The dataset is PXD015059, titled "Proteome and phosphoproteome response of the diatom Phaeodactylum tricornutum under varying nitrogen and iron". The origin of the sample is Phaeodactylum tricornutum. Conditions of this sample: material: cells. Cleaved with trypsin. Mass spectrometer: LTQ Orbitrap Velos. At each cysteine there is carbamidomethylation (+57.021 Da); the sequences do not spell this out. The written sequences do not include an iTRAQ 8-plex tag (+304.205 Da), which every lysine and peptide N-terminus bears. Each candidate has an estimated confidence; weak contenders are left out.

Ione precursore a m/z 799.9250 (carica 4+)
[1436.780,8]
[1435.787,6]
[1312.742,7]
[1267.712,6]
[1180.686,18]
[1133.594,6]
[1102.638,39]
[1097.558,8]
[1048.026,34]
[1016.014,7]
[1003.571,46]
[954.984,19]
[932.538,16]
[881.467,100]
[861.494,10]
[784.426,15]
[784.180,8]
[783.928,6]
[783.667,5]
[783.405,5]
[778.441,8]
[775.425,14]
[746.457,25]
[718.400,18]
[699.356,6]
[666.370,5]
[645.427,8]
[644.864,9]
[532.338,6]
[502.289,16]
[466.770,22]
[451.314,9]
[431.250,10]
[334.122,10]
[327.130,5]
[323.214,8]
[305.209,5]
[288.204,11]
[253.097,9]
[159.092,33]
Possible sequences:
1. NLLTDAAVWM[Oxidation]PDNPASPSHLPVLVYR (prob. 0.99)
Modified residues: oxidation on M10; Elemental formula: C138[13C]7H226N37[15N]O41S; Theoretical neutral mass: 3195.6694 Da; Precursor error: +0.5 ppm; Backbone bonds with an ion: 12 of 25; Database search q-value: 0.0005; From protein: Guanine nucleotide-binding protein subunit beta-like protein (PTTT1_LOCUS50579, A0A8J9XCL5); Position in protein: 69-94; Observed mass: 3195.671 Da; Order taken from the database: N1-L2, T4-D5, P11-D12, P14-A15, P17-R26
Peak assignments:
881.467	y16^2
1003.571	b7
1102.638	b8
1048.026	y18^2
159.092	imm(W)
954.984	y17^2
1180.686	y10
718.400	y13^2
932.538	b6
784.426	parent-CH4SO^4 iso2
775.425	y14^2
861.494	b5
334.122	int. WM[Oxidation]
1436.780	y13 iso1
784.180	parent-CH4SO^4 iso1
645.427	b3
1097.558	y19^2
783.928	parent-CH4SO^4
532.338	b2
1267.712	y11
1435.787	y13
327.130	int. PDN